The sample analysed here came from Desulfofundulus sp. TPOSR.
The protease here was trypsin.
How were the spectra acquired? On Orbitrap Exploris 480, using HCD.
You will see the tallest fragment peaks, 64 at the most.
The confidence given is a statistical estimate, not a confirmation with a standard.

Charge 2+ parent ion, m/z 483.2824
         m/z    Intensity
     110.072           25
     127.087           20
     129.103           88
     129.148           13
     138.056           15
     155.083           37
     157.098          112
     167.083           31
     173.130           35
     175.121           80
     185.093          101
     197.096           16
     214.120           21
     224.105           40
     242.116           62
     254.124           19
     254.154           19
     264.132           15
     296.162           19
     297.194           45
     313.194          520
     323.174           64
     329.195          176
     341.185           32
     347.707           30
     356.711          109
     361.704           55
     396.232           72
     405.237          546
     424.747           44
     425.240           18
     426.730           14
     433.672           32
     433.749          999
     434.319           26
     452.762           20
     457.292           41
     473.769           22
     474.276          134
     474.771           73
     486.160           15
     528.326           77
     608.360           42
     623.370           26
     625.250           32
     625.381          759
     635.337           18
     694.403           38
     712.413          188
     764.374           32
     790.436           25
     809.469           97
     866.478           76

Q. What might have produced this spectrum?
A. VGPSPAKPGR - very strong, 99%

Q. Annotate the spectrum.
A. y1 at 175.121 | y3 at 329.195 | y4 at 457.292 | y5 at 528.326 | y6 at 625.381 | y6 2+ at 313.194 | y7 at 712.413 | y7 2+ at 356.711 | y8 at 809.469 | y8 2+ at 405.237 | y9 at 866.478 | y9 2+ at 433.749 | b2 at 157.098 | b3 at 254.154 | b4 at 341.185 | y6-NH3 at 608.360 | y7-H2O at 694.403 | y7-H2O 2+ at 347.707 | y8-H2O 2+ at 396.232 | y9-H2O 2+ at 424.747 | y9-NH3 2+ at 425.240 | b4-H2O at 323.174 | a2 at 129.103 | precursor-H2O 2+ at 474.276 | precursor-NH3 2+ at 474.771 | int(GP-CO) at 127.087 | int(GP) at 155.083 | int(PS-H2O) at 167.083 | int(PS) at 185.093 | int(GPS-H2O) at 224.105 | int(GPS) at 242.116 | int(PAK) at 297.194

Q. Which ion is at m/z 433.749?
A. Assignment for m/z 433.749: y9 2+, i.e. the last 9 residues (GPSPAKPGR), charge 2+.

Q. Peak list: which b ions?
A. b2, b3 and b4.